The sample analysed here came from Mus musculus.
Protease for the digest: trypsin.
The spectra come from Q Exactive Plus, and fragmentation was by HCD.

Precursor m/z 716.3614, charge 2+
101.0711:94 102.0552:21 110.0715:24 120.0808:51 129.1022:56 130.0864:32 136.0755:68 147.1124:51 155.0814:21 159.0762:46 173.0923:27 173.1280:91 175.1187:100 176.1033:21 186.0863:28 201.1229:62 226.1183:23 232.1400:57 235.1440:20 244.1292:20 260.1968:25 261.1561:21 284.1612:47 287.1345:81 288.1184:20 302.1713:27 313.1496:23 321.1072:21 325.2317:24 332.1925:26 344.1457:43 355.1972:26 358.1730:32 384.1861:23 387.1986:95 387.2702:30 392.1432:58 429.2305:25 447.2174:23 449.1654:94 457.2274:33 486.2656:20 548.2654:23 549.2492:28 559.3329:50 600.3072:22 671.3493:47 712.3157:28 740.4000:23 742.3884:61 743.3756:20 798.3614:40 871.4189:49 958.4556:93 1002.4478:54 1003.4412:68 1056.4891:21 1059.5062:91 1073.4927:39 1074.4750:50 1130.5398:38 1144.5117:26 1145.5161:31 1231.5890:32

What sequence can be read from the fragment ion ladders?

The neutral mass is 1430.708 Da for the 2+ precursor at m/z 716.3614.

y ladder (C-terminus first), start = water + proton (19.018):
y1 175.1187: +156.1009 = R
y3 387.1986: +212.0799 = perhaps D + P (order unknown)
y4 486.2656: +99.0670 = V
y5 600.3072: +114.0416 = N
y6 671.3493: +71.0421 = A
y7 742.3884: +71.0391 = A
y8 871.4189: +129.0305 = E
y9 958.4556: +87.0367 = S
y10 1059.5062: +101.0506 = T
y11 1130.5398: +71.0336 = A
y12 1231.5890: +101.0492 = T
From the final y ion to the whole peptide (MH+): 200.13 = perhaps L/I + S, or T + V (order unknown)

The b ions, taken from the N-terminus, build up from a proton (1.007):
b2 201.1229: +200.1156 = perhaps L/I + S, or T + V (order unknown)
b3 302.1713: +101.0484 = T

Partial sequence: <200.1156>TATSEAANV<212.0799>R.

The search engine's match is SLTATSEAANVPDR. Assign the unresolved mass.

Gap 200.1156 -> SL (200.116)
Gap 212.0799 -> PD (212.080)
Its calculated mass is 1430.700 Da, and the precursor gives 1430.708.

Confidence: 99%
Explained peaks: 175.1187 is y1; 387.1986 is y3; 958.4556 is y9; 173.1280 is a2; 1059.5062 is y10; 201.1229 is b2; 742.3884 is y7; 871.4189 is y8; 284.1612 is b3-18; 671.3493 is y6; 1130.5398 is y11; 1231.5890 is y12; 302.1713 is b3; 355.1972 is b4-18; 600.3072 is y5; 102.0552 is imm E; 288.1184 is SEA internal; 486.2656 is y4